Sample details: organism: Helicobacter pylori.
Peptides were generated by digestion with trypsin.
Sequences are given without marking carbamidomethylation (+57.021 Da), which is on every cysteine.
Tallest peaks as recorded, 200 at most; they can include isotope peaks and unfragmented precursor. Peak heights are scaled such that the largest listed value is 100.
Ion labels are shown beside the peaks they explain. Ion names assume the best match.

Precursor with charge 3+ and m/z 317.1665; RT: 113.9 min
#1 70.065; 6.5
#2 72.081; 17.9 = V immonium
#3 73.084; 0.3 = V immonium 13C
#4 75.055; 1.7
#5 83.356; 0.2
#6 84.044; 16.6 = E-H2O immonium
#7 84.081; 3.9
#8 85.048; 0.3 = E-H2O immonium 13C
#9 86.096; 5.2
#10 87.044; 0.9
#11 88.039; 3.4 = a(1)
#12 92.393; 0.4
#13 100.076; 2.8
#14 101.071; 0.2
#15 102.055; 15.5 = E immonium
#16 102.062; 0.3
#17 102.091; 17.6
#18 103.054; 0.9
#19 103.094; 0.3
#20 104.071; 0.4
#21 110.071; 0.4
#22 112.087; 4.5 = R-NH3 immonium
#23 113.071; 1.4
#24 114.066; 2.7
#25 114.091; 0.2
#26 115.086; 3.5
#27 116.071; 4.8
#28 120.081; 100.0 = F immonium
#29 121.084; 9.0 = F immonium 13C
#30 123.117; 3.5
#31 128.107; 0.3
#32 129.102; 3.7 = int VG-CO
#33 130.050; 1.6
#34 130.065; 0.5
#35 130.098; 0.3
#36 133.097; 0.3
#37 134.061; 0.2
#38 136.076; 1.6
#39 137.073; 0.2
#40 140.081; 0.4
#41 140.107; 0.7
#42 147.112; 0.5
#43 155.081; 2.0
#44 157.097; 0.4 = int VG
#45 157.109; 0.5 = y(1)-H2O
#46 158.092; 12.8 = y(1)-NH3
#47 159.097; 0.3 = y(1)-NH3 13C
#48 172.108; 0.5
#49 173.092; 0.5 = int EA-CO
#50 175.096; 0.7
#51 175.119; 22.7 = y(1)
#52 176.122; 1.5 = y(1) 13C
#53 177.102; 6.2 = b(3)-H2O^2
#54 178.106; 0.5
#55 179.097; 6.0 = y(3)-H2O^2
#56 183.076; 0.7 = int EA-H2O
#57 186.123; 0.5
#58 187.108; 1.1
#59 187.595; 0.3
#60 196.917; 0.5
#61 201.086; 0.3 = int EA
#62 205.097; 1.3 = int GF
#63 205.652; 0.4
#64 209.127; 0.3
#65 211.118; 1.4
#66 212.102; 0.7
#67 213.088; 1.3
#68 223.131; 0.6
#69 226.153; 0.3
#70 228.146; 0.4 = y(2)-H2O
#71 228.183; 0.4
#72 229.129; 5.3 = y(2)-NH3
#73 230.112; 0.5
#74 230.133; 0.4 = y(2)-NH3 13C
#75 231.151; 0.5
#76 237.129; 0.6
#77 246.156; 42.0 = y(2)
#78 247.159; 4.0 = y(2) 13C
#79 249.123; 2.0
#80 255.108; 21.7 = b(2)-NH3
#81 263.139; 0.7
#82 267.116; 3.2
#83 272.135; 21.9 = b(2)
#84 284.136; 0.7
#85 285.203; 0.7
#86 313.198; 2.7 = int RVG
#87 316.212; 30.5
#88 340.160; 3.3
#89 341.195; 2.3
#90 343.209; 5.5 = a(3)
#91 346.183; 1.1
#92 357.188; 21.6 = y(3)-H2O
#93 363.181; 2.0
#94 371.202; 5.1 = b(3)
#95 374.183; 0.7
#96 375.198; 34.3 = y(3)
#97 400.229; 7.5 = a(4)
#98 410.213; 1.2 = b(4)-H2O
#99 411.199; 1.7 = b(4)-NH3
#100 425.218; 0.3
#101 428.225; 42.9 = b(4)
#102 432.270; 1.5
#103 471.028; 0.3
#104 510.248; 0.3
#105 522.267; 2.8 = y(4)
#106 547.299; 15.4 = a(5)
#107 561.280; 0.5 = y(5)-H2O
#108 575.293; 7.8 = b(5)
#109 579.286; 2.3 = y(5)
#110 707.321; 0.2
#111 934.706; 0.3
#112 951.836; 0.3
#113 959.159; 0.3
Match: DRVGFEAR, 0.99
Modifications: none
Chemical formula: C40H64N14O13
Calculated monoisotopic mass: 948.4777 Da
Precursor error: -0.1 ppm
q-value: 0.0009
Stretches of unproven order: D1-R2